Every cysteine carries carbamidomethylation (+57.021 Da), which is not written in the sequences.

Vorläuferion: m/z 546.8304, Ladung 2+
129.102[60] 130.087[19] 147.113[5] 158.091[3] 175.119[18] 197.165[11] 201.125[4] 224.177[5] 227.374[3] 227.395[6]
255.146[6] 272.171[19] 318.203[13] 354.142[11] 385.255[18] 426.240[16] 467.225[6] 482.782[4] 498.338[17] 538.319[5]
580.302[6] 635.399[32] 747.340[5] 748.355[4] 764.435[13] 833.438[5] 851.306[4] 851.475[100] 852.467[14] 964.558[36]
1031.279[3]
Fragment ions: 158.09 is y1-NH3+; 175.12 is y1+; 201.13 is internal IS; 224.18 is b2-H2O+; 255.15 is y2-NH3+; 272.17 is y2+; 318.20 is y5++; 354.14 is internal SEH; 385.26 is y3+; 426.24 is y7++; 467.23 is internal ISEH; 482.78 is y8++; 498.34 is y4+; 538.32 is p-NH3++; 635.40 is y5+; 764.44 is y6+; 851.48 is y7+; 964.56 is y8+
Assignment: KISEHLLPR - 0.99
Error: +1.0 ppm
Intensity explained: 69%
Bonds covered: 8 of 8
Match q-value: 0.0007

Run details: The sample originates from Escherichia coli. Recorded for this sample: strain: JW0336 (Keio collection, lacI deletion); material: affinity-purified Pdu microcompartments; treatment: L-arabinose induction; dose: 0.4% L-arabinose; time: 1 h induction; medium: M9 minimal medium with 0.2% glucose; extract: SDS-PAGE gel band tryptic digest; method: nanoLC C18, solariX XR FT-ICR, HCD MS/MS. The digest was prepared with trypsin. Fragment ions were generated by HCD.